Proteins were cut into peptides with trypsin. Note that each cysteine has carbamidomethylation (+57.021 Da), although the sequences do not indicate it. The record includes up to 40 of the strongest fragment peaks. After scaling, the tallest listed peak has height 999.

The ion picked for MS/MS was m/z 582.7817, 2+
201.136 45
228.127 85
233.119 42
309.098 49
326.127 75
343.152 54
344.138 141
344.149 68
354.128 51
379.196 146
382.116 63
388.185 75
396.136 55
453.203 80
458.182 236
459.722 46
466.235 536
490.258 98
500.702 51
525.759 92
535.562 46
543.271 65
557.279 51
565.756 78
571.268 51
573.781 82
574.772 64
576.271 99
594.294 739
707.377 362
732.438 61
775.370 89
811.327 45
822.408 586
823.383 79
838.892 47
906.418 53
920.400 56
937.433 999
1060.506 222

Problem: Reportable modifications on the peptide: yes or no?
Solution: Negative.

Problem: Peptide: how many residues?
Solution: Peptide length = 10 residues.

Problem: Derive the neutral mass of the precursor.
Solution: 1163.549 Da. Working: subtract the proton mass 1.00728 from the m/z, then multiply by 2.

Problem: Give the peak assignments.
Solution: 937.433 = y8+; 594.294 = y5+; 822.408 = y7+; 466.235 = y4+; 707.377 = y6+; 458.182 = b4+; 525.759 = y9++; 573.781 = prec-H2O++; 326.127 = b3-NH3+; 543.271 = a5+; 920.400 = y8-NH3+; 343.152 = b3+; 571.268 = b5+

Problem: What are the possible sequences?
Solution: NLDDLQSGFR, probability 99%

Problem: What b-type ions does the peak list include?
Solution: b3, b4 and b5.